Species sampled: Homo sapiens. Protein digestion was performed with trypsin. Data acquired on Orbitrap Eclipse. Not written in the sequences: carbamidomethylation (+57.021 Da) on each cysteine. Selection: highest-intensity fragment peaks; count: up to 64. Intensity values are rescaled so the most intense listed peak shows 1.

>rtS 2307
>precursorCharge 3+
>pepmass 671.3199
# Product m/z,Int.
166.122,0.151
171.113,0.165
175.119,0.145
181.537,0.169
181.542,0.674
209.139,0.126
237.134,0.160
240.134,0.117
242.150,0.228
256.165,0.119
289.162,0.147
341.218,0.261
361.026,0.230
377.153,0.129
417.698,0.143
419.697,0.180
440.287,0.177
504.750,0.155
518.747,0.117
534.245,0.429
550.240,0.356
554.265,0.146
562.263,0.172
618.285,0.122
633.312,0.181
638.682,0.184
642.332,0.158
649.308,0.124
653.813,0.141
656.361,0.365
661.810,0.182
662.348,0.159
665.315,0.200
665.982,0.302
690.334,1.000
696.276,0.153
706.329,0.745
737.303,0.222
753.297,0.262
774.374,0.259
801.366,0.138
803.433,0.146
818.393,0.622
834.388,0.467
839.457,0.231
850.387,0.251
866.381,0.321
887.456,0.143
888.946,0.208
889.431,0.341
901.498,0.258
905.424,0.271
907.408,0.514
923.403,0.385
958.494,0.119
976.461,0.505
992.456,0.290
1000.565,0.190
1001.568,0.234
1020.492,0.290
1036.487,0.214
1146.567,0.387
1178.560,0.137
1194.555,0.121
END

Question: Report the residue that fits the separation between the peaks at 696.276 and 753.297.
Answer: That is a gap of 57.021, so it matches glycine (G) (residue mass 57.021).

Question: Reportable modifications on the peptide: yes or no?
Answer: Yes, modified as follows: oxidation on M6.

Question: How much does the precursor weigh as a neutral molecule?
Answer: With 1.00728 as the proton mass, (m/z − 1.00728) × 3 = 2010.938 Da.

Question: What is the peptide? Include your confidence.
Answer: GRDGYM(ox)GIGLSAQGVNMNR [near certain]

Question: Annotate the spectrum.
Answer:
* 690.334 = y6
* 818.393 = y7
* 976.461 = y9
* 534.245 = y4
* 1146.567 = y11
* 923.403 = b9
* 889.431 = y8
* 866.381 = b8
* 753.297 = b7
* 341.218 = GIGL internal
* 1036.487 = b10
* 665.315 = precursor-H2O^3
* 661.810 = b13^2
* 633.312 = y5
* 562.263 = b11^2
* 696.276 = b6
* 289.162 = y2
* 175.119 = y1
* 801.366 = y7-NH3
* 377.153 = b7^2
* 1194.555 = b12
* 518.747 = b10^2

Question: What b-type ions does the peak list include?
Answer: b6, b7, b8, b9, b10, b11, b12 and b13.